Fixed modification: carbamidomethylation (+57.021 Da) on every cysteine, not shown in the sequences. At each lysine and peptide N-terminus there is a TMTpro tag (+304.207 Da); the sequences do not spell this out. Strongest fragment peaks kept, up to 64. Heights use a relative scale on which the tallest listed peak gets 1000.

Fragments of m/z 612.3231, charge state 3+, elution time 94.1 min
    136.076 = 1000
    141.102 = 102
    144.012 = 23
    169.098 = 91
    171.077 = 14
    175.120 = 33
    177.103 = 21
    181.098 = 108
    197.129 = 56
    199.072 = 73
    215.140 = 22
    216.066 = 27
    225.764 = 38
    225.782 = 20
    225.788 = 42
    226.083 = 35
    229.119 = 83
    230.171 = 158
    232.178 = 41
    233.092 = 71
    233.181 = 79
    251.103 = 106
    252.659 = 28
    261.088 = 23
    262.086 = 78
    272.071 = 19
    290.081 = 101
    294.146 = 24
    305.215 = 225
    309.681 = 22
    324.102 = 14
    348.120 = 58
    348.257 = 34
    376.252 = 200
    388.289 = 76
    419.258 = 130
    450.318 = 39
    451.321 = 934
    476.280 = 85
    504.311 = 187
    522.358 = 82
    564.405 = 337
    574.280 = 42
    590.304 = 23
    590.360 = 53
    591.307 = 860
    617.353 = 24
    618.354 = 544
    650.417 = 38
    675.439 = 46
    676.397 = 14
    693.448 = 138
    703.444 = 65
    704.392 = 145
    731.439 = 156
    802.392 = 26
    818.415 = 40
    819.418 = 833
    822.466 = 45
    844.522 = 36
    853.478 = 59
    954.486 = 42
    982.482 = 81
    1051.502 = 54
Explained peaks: y1 = 451.321; y2 = 564.405; y3 = 693.448; y4 = 853.478; b1 = 419.258; b2 = 476.280; b3 = 591.307; b4 = 704.392; b5 = 819.418; b6 = 982.482; y3-H2O = 675.439; b3-NH3 = 574.280; b5-NH3 = 802.392; a4 = 676.397; a6 = 954.486; int DI = 229.119; int CE-CO = 262.086; int CE-H2O = 272.071; int CE = 290.081; int YC = 324.102; Imm-Y = 136.076; intact tag = 305.215
Candidate sequences: {"NGDIDYCELK": "confident"}
Mods: only the fixed ones; Calculated mass: 1833.9428 Da; Mass error: +2.5 ppm; Share of listed intensity explained: 64%; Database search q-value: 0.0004; Observed mass: 1833.947 Da; Order not fixed by the main ion series: none

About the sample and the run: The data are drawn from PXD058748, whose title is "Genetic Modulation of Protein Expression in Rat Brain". The specimen is from Rattus norvegicus. The sample: material: whole brain. Protein digestion was performed with trypsin. Acquisition: HCD on Orbitrap Fusion.